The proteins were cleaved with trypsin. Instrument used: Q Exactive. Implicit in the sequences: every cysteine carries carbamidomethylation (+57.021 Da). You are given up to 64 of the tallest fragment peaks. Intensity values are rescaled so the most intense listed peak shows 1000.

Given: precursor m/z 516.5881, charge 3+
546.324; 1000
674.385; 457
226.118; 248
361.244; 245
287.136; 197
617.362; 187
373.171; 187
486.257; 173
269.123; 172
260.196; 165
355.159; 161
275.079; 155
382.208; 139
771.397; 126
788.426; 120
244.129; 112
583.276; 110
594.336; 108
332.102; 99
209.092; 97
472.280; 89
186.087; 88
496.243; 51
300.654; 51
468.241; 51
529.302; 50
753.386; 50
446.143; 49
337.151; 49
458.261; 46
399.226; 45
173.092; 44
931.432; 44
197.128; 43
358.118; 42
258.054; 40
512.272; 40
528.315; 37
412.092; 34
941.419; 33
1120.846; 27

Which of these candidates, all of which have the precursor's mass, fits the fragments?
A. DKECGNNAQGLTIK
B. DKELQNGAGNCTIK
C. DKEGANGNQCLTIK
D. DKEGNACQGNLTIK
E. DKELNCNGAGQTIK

(E)
Matched b and y ions stand at 4 for A, 5 for B, 4 for C, 4 for D and 10 for E.

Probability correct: 99%
Explained peaks:
internal GQ	186.087
b2-H2O+	226.118
b2+	244.129
y2+	260.196
internal GQT-H2O	269.123
internal NC	275.079
internal GQT	287.136
b5++	300.654
internal CNG	332.102
b3-H2O+	355.159
y3+	361.244
b3+	373.171
internal NCNG	446.143
a4+	458.261
b4-H2O+	468.241
y4-NH3+	472.280
b4+	486.257
y5-H2O+	528.315
y5-NH3+	529.302
y5+	546.324
b5-NH3+	583.276
y6+	617.362
y7+	674.385
y8-NH3+	771.397
y8+	788.426
y9-NH3+	931.432